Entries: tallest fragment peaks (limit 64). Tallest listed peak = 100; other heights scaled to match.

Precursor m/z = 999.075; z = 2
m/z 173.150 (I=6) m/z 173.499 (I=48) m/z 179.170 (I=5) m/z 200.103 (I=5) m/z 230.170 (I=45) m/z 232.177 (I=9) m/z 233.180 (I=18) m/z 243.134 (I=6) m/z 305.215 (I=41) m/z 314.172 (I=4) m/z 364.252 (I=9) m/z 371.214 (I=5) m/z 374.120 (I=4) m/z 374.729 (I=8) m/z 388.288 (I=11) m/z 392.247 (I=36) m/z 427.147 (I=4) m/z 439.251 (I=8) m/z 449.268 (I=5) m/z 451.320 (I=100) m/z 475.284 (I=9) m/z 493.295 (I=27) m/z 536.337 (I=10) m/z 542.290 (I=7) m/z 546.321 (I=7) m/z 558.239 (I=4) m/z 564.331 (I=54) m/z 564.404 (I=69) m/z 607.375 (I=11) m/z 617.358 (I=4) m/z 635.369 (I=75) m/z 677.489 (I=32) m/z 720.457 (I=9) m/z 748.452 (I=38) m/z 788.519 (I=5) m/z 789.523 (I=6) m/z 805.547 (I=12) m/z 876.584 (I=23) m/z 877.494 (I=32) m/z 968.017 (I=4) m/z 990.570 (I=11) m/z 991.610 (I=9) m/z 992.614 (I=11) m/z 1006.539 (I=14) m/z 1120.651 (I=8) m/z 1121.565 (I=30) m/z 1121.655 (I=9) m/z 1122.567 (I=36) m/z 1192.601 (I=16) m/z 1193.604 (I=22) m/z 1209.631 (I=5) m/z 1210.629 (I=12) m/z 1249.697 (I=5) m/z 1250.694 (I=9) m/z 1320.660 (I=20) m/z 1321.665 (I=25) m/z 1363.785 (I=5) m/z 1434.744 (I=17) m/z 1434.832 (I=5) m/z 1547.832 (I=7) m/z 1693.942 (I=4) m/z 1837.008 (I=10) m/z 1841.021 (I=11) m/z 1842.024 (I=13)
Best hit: [TMTpro]-STAALEEDAQILK[TMTpro], secure
Formula: C75[13C]14H151N17[15N]4O29 | Calculated mass: 1996.1338 Da | Intensity explained: 73% | Backbone bonds with an ion: 12 of 12 | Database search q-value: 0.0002
Interpreted peaks:
m/z 173.150 (I=6) [unassigned] m/z 173.499 (I=48) [unassigned] m/z 179.170 (I=5) [unassigned] m/z 200.103 (I=5) [int. AQ] m/z 230.170 (I=45) [unassigned] m/z 232.177 (I=9) [unassigned] m/z 233.180 (I=18) [unassigned] m/z 243.134 (I=6) [int. LE] m/z 305.215 (I=41) [whole tag] m/z 314.172 (I=4) [int. ALE] m/z 364.252 (I=9) [a(1)] m/z 371.214 (I=5) [unassigned] m/z 374.120 (I=4) [int. EED] m/z 374.729 (I=8) [unassigned] m/z 388.288 (I=11) [unassigned] m/z 392.247 (I=36) [b(1)] m/z 427.147 (I=4) [unassigned] m/z 439.251 (I=8) [unassigned] m/z 449.268 (I=5) [unassigned] m/z 451.320 (I=100) [y(1)] m/z 475.284 (I=9) [b(2)-18] m/z 493.295 (I=27) [b(2)] m/z 536.337 (I=10) [a(3)] m/z 542.290 (I=7) [unassigned] m/z 546.321 (I=7) [b(3)-18] m/z 558.239 (I=4) [unassigned] m/z 564.331 (I=54) [b(3)] m/z 564.404 (I=69) [y(2)] m/z 607.375 (I=11) [a(4)] m/z 617.358 (I=4) [b(4)-18] m/z 635.369 (I=75) [b(4)] m/z 677.489 (I=32) [y(3)] m/z 720.457 (I=9) [a(5)] m/z 748.452 (I=38) [b(5)] m/z 788.519 (I=5) [y(4)-17] m/z 789.523 (I=6) [unassigned] m/z 805.547 (I=12) [y(4)] m/z 876.584 (I=23) [y(5)] m/z 877.494 (I=32) [b(6)] m/z 968.017 (I=4) [unassigned] m/z 990.570 (I=11) [precursor-17^2] m/z 991.610 (I=9) [y(6)] m/z 992.614 (I=11) [unassigned] m/z 1006.539 (I=14) [b(7)] m/z 1120.651 (I=8) [y(7)] m/z 1121.565 (I=30) [b(8)] m/z 1121.655 (I=9) [y(7) M+1] m/z 1122.567 (I=36) [b(8) M+1] m/z 1192.601 (I=16) [b(9)] m/z 1193.604 (I=22) [b(9) M+1] m/z 1209.631 (I=5) [unassigned] m/z 1210.629 (I=12) [unassigned] m/z 1249.697 (I=5) [y(8)] m/z 1250.694 (I=9) [unassigned] m/z 1320.660 (I=20) [b(10)] m/z 1321.665 (I=25) [b(10) M+1] m/z 1363.785 (I=5) [unassigned] m/z 1434.744 (I=17) [unassigned] m/z 1434.832 (I=5) [unassigned] m/z 1547.832 (I=7) [unassigned] m/z 1693.942 (I=4) [unassigned] m/z 1837.008 (I=10) [unassigned] m/z 1841.021 (I=11) [unassigned] m/z 1842.024 (I=13) [unassigned]

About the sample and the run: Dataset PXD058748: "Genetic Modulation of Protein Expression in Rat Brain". The sample derives from Rattus norvegicus. Experimental condition: material: whole brain. Peptides were generated by digestion with trypsin. Precursors were fragmented using HCD; instrument: Orbitrap Fusion.